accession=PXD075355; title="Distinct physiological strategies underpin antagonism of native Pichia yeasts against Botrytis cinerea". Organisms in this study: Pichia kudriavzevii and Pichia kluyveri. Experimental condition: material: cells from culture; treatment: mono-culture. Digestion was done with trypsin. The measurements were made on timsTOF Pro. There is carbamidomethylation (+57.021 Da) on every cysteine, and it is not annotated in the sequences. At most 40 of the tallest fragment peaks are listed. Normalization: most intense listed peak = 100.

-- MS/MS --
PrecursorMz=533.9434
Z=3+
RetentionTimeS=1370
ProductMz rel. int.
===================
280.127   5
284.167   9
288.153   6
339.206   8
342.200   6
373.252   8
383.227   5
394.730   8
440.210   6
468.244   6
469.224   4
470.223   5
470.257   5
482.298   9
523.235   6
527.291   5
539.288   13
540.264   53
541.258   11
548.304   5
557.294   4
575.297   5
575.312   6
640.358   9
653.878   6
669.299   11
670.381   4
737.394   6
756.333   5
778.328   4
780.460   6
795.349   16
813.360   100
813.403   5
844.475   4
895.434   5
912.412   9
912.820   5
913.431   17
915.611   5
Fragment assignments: 469.224 (y3 +MYR) | 540.264 (y4 +A) | 669.299 (y5 +E) | 756.333 (y6 +S) | 813.360 (y7 +G) | 912.412 (y8 +V) | 288.153 (b3 +SSI) | 575.297 (b6 +TSV) | 844.475 (b9 +LVG) | 523.235 (y4-NH3) | 795.349 (y7-H2O) | 557.294 (b6-H2O) | 670.381 (b7-H2O)
Interpretation: SSITSVLVGSEAMYR
Conf.: 99%
Modified residues: none
Elemental formula: C68H114N18O24S
Calculated mass: 1598.7974 Da
Cleavages seen: 8 of 14
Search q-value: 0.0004
From protein: glucan 1,3-beta-glucosidase (BOH78_2598, A0A099P0V1)
Residues: 112-126
Protein's organism: Pichia kudriavzevii
Observed mass: 1598.808 Da